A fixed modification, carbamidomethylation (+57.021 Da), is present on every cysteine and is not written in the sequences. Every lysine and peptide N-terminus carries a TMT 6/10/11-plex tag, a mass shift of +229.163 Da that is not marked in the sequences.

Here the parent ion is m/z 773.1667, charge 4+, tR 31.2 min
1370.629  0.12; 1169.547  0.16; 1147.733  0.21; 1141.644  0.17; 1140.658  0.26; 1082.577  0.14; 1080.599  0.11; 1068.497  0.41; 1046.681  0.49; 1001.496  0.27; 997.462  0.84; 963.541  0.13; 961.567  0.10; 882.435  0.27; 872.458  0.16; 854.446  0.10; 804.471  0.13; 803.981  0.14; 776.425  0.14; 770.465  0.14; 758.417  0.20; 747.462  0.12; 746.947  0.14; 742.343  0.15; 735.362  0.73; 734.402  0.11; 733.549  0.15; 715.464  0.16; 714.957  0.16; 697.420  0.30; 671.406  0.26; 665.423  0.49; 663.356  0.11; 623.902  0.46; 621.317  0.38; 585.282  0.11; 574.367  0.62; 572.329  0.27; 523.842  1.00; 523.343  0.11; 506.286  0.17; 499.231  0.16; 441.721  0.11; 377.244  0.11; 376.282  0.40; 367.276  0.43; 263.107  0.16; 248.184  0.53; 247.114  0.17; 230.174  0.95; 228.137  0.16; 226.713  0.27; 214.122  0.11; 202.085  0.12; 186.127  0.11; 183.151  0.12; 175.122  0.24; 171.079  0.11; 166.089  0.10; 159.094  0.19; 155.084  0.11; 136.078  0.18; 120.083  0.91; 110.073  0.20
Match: FEDNFDATSNLNVM[Oxidation]VTPTDKK
Confidence: 0.99
Could also be: -
Calculated monoisotopic mass: 3088.5996 Da
Cleavages seen: 17 of 20
Protein: Oxygen-evolving enhancer protein 2-1, chloroplastic (PSBP1, Q42029)
Position in protein: 126-146
Observed mass: 3088.638 Da
Stretches of unproven order: S9-N10, P17-D19
Fragment assignments:
* 120.083 = immonium F
* 186.127 = internal NV-CO
* 202.085 = internal SN
* 214.122 = internal NV
* 228.137 = internal NL
* 230.174 = whole tag
* 247.114 = internal VM[Oxidation]
* 263.107 = internal FD
* 367.276 = y2++
* 376.282 = y1
* 377.244 = b1
* 506.286 = b2
* 523.842 = y5++
* 574.367 = y6++
* 621.317 = b3
* 623.902 = y7++
* 665.423 = y8-CH4SO++
* 671.406 = internal PTDK
* 697.420 = y8++
* 714.957 = y9-CH4SO++
* 715.464 = y9-CH4SO++ isotope
* 733.549 = y2
* 735.362 = b4
* 746.947 = y9++
* 803.981 = y10++
* 804.471 = y10++ isotope
* 854.446 = a5
* 882.435 = b5
* 997.462 = b6
* 1046.681 = y5
* 1068.497 = b7
* 1147.733 = y6
* 1169.547 = b8
* 1370.629 = b10

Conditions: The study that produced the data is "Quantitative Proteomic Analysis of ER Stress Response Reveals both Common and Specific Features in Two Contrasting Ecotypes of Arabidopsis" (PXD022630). The sample analysed here came from Arabidopsis thaliana. Experimental condition: material: whole seedlings. Cleavage enzyme: trypsin. Spectra were recorded on Q Exactive using HCD fragmentation.